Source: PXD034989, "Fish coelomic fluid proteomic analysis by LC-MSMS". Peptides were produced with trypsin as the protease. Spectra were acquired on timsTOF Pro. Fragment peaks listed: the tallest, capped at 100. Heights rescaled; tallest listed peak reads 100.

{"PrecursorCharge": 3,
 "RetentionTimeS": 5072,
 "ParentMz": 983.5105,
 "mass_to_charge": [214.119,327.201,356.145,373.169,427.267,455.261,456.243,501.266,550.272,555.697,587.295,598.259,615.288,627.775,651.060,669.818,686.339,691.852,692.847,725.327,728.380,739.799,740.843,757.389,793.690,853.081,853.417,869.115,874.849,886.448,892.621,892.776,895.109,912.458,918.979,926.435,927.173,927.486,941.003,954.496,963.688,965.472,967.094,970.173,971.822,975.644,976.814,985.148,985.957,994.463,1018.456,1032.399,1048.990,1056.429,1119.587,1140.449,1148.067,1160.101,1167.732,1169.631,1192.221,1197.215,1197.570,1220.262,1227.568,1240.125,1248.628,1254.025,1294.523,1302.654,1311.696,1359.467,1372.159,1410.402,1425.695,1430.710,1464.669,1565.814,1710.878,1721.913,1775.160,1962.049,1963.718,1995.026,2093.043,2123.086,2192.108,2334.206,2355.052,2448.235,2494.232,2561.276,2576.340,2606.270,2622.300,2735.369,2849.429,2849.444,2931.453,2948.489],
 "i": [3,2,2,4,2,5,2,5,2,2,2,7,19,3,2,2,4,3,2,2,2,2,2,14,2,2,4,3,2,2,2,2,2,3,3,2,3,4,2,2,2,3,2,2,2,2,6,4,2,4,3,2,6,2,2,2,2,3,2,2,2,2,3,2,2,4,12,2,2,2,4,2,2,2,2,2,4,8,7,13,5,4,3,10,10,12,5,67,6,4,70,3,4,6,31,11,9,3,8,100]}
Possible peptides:
- VNIQC(+57.02)PIEC(+57.02)LRPELLADAVANAKPQE, probability 99%
Mass error: +6.8 ppm
Matched intensity: 67%
Cleavages seen: 14 of 25
Measured neutral mass: 2947.510 Da
Stretches of unproven order: P6-E8, C9-L10, P12-D17, N21-A22, P24-E26
Labelled peaks: {"214.119": "b2", "327.201": "b3", "356.145": "y3-NH3", "373.169": "y3", "427.267": "a4", "455.261": "b4", "501.266": "y4", "587.295": "a5", "598.259": "b5-NH3", "615.288": "b5", "686.339": "y6", "757.389": "y7", "853.417": "b14-NH3++", "912.458": "y24+++", "927.486": "y9", "1227.568": "b10", "1302.654": "y23-H2O++", "1565.814": "y15", "1721.913": "y16", "1995.026": "y18", "2093.043": "b18", "2192.108": "b19", "2334.206": "y21", "2448.235": "b22", "2494.232": "y22", "2576.340": "b23", "2622.300": "y23", "2735.369": "y24", "2849.429": "y25", "2948.489": "precursor"}